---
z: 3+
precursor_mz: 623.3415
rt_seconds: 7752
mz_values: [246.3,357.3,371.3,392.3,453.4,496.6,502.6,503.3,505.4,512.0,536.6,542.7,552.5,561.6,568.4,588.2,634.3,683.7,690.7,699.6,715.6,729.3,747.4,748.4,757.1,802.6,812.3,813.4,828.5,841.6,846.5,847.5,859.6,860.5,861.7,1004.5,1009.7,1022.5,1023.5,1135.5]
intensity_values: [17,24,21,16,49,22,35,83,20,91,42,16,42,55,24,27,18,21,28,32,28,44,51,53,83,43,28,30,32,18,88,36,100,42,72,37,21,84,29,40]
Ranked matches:
  ELIDYIVYGSVIQEVK	0.99
Modifications: none | Calculated mass: 1866.9979 Da | Error: +2.6 ppm | Bonds covered: 12 of 15 | Species: Drosophila melanogaster | Order not fixed by the main ion series: E1-L2, V11-I12, Q13-E14
Marked peaks: y2+ at 246.3, y4+ at 503.3, b8++ at 505.4, y9++ at 512.0, y10++ at 561.6, b10-H2O++ at 568.4, b5+ at 634.3, b12++ at 683.7, y12++ at 699.6, y6+ at 715.6, b6+ or b13++ at 747.4, y13++ at 757.1, y7+ at 802.6, b14++ at 812.3, y14++ at 813.4, b7-H2O+ at 828.5, b7+ at 846.5, b7+ iso1 at 847.5, y8+ at 859.6, y8+ iso1 at 860.5, b15++ at 861.7, b8+ at 1009.7, y9+ at 1022.5, y9+ iso1 at 1023.5

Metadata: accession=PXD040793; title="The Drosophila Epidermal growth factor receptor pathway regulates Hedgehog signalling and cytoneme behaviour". Biological source: Drosophila melanogaster. The study asks how the EGFR pathway regulates Hedgehog signalling and cytoneme behaviour in Drosophila epithelia, with a focus on the Hh co-receptor Ihog. To find Ihog-binding proteins, larvae expressing Ihog-RFP or RFP alone were lysed, the tagged proteins were pulled down with RFP-Trap beads, and the co-precipitated proteins were identified by LC-MS/MS. Larvae expressing UAS-Ihog-RFP or UAS-RFP (act-Gal4, Gal80ts, 18 h); RFP-Trap agarose immunoprecipitation; single SDS-PAGE gel slice, in-gel trypsin digestion; nanoLC C18 150 min gradient; LTQ-Orbitrap Velos DDA top20 CID. Experimental condition: material: whole larvae; genotype: act-Gal4, Gal80ts > UAS-Ihog-RFP; treatment: RFP-Trap pull-down of Ihog-RFP; time: 18 h transgene expression; extract: RFP-Trap immunoprecipitate. Proteins were proteolysed with trypsin. The fragmentation method was CID, and the measurements were made on LTQ Orbitrap Velos. Low-resolution MS/MS; allow 0.5 m/z on fragment masses.